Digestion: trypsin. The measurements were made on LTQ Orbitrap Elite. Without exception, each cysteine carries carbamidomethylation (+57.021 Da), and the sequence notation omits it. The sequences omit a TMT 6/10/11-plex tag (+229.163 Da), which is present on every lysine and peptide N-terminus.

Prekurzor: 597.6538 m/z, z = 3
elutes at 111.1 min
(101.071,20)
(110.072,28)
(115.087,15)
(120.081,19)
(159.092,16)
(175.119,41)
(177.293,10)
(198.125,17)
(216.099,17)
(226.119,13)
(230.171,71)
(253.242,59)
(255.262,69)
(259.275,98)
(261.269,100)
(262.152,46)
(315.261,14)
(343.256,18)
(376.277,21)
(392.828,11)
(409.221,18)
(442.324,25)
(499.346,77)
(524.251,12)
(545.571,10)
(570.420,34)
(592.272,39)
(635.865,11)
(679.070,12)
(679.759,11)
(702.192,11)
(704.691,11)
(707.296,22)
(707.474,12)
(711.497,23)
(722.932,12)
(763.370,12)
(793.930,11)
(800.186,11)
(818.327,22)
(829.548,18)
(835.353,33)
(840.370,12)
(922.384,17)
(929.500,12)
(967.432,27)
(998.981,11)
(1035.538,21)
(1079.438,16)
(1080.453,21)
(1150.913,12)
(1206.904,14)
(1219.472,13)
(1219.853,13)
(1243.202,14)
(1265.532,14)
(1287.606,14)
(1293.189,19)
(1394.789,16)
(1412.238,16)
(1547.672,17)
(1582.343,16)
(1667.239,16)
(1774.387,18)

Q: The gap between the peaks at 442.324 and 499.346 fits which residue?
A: The gap equals 57.022 and corresponds to glycine (G), which has a residue mass of 57.021.

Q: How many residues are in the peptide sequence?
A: 15 residues long.

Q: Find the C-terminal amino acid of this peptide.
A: Arginine, written R.

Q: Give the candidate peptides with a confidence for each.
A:
1. LVGVIGTSQDSQDSR, near certain

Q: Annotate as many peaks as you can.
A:
| m/z | ion |
|---|---|
| 499.346 | b3 |
| 230.171 | tag ion |
| 262.152 | y2 |
| 175.119 | y1 |
| 592.272 | y5 |
| 835.353 | y7 |
| 442.324 | b2 |
| 711.497 | b5 |
| 818.327 | y7-NH3 |
| 707.296 | y6 |
| 1080.453 | y10 |
| 101.071 | Q immonium |
| 343.256 | b1 |
| 922.384 | y8 |
| 315.261 | a1 |